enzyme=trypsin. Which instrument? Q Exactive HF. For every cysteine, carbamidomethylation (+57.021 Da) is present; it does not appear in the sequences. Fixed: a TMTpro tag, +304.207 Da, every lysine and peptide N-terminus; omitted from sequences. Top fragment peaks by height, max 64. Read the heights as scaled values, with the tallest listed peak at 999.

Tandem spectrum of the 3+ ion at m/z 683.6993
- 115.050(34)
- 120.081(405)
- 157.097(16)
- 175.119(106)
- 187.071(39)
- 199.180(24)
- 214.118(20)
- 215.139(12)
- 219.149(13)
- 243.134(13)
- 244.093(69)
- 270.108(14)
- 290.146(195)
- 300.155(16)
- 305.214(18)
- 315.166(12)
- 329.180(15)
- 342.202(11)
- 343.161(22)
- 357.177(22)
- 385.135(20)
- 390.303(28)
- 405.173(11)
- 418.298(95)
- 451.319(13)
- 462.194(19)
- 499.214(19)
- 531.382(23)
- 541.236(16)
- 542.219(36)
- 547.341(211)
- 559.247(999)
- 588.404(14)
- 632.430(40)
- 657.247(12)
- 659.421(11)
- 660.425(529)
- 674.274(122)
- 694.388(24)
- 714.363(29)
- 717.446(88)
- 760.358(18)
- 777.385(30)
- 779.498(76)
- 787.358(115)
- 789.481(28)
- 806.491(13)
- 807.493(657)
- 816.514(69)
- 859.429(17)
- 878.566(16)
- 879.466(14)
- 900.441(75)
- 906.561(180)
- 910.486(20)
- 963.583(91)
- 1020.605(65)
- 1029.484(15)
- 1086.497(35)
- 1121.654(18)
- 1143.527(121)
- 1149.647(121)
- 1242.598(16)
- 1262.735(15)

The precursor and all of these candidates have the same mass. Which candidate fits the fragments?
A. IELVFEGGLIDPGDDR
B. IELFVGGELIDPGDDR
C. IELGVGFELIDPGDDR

B, that is, IELFVGGELIDPGDDR. Series b and y, matched ions: 15 for A, 21 for B and 17 for C.

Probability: 99%
What each peak is: {"y1": 175.12, "y2": 290.15, "y3": 405.17, "y4": 462.19, "y5": 559.25, "y6": 674.27, "y7": 787.36, "y8": 900.44, "y9": 1029.48, "y10": 1086.50, "y11": 1143.53, "y12": 1242.60, "b1": 418.30, "b2": 547.34, "b3": 660.43, "b4": 807.49, "b5": 906.56, "b6": 963.58, "b7": 1020.61, "b8": 1149.65, "b9": 1262.74, "y5-H2O": 541.24, "y5-NH3": 542.22, "y6-NH3": 657.25, "b4-H2O": 789.48, "a1": 390.30, "a3": 632.43, "a4": 779.50, "a5": 878.57, "a8": 1121.65, "internal-GG": 115.05, "internal-VG": 157.10, "internal-GE": 187.07, "internal-VGG": 214.12, "internal-EL-CO": 215.14, "internal-EL": 243.13, "internal-GGE": 244.09, "internal-DPG": 270.11, "internal-GEL": 300.16, "internal-LID": 342.20, "internal-VGGE": 343.16, "internal-GGEL": 357.18, "internal-DPGD": 385.14, "imm F": 120.08, "intact tag": 305.21}
Probable co-eluting peptide: MMFPVFLGQPVPPER/3 at m/z 683.70, with y6 694.39, b3 714.36, y8 879.47, b5 910.49